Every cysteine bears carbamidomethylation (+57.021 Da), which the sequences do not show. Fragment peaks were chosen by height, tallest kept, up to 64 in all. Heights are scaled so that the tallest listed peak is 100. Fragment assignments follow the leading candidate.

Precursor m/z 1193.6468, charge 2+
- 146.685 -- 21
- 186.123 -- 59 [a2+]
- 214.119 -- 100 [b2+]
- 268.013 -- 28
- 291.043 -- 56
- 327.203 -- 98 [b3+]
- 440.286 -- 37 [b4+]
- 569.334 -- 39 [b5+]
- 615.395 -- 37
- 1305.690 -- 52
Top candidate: NVILEVNEAVLTESM[Oxidation]IQNLIK
Assignment confidence: 0.90
PTMs: oxidation on M15; Calculated monoisotopic mass: 2385.2825 Da; Error: -1.5 ppm; Explained intensity: 63%; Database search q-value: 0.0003; Neutral mass: 2385.279 Da; Stretches of unproven order: N1-V2, V6-K21

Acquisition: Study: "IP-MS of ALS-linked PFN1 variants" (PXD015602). Organism of origin: Homo sapiens. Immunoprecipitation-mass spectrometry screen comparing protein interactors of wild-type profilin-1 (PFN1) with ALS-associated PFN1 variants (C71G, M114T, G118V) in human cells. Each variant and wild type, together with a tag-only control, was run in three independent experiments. The proteins underwent trypsin digestion. Acquisition details: instrument Q Exactive, fragmentation HCD.